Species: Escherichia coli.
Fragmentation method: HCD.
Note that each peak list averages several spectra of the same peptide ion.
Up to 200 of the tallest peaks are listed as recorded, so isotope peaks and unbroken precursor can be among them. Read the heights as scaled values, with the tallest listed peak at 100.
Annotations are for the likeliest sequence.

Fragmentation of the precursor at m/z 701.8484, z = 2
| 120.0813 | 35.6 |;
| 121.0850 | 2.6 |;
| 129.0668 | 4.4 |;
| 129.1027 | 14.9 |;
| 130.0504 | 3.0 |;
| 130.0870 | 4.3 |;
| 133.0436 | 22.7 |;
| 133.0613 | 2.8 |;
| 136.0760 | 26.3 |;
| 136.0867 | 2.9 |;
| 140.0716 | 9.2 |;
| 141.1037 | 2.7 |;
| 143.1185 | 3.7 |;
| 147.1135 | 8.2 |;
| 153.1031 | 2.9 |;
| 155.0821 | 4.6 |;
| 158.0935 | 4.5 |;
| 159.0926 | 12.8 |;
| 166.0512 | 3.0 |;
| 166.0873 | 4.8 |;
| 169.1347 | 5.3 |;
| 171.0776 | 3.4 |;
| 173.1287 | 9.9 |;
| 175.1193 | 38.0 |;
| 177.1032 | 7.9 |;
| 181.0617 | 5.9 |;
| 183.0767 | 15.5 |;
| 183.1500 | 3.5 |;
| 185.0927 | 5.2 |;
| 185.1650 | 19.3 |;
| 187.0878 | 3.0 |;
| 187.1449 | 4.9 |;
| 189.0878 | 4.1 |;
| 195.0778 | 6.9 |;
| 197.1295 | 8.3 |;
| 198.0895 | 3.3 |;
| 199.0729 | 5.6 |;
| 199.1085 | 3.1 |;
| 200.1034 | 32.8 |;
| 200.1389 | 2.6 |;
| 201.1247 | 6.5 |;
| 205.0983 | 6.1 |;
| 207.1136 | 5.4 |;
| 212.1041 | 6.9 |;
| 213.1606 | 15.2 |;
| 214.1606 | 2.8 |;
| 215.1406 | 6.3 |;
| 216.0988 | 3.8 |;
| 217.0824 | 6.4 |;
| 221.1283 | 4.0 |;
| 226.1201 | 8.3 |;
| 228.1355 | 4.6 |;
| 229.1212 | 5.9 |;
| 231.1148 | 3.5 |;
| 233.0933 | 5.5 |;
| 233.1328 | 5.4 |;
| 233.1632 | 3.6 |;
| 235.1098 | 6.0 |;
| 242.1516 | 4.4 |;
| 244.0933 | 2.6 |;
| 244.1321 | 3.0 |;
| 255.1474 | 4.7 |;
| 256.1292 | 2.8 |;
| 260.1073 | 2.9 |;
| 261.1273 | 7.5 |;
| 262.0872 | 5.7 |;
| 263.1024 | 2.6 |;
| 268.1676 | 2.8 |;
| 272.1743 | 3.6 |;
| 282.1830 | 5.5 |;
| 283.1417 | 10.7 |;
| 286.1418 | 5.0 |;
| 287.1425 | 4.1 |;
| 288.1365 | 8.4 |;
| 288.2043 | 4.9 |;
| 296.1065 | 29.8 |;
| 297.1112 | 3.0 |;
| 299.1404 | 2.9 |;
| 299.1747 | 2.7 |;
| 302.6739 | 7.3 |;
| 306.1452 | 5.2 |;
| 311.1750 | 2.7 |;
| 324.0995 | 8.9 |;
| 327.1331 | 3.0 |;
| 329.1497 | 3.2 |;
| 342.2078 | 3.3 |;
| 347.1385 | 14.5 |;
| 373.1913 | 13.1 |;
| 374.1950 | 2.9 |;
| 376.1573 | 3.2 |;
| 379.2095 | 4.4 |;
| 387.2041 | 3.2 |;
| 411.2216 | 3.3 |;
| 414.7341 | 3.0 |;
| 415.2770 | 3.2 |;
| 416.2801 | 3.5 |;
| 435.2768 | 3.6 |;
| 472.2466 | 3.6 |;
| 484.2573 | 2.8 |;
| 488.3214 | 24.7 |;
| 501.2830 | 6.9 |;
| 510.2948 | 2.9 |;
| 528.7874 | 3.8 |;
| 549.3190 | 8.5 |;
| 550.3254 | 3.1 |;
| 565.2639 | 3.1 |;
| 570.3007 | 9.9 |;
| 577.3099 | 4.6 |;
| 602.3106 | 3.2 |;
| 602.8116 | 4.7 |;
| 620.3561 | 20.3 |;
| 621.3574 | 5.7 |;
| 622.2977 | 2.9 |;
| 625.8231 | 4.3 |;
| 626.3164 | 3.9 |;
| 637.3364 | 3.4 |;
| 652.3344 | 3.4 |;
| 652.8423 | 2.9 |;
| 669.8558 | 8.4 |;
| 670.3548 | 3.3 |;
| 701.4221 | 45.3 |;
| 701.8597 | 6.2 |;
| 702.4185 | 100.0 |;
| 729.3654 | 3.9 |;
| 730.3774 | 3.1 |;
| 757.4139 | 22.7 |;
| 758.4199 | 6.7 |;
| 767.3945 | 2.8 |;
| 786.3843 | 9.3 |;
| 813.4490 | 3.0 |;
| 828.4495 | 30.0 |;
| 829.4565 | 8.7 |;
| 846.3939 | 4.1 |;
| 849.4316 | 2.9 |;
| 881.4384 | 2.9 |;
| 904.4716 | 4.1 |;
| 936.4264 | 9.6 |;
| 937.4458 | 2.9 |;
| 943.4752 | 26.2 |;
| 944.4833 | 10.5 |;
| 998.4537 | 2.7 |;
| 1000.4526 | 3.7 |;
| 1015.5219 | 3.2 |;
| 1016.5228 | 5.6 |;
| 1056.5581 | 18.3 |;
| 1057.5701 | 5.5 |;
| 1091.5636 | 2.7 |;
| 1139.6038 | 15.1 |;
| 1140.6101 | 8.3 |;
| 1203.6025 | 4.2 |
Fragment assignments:
175.1193: y1
288.2043: y2
435.2768: y3
549.3190: y4
620.3561: y5
757.4139: y6
379.2095: y6^2
828.4495: y7
414.7341: y7^2
943.4752: y8
472.2466: y8^2
1056.5581: y9
528.7874: y9^2
1203.6025: y10
602.3106: y10^2
200.1034: b2
347.1385: b3
158.0935: y1-17
1139.6038: y10-64
570.3007: y10-64^2
183.0767: b2-17
283.1417: b3-64
669.8558: precursor-64^2
701.8597: precursor^2
376.1573: internal M[+15.9949]LD
120.0813: imm. F
121.0850: imm. F iso1
550.3254: y4 iso1
602.8116: y10^2 iso1
621.3574: y5 iso1
670.3548: precursor-64^2 iso1
758.4199: y6 iso1
829.4565: y7 iso1
944.4833: y8 iso1
1057.5701: y9 iso1
1140.6101: y10-64 iso1
Shortlist:
- AQM[+15.9949]LDAHANFLR - 99%
Modifications: oxidation on M3; Elemental formula: C60H95N19O18S; Monoisotopic mass: 1401.6823 Da; Species: Escherichia coli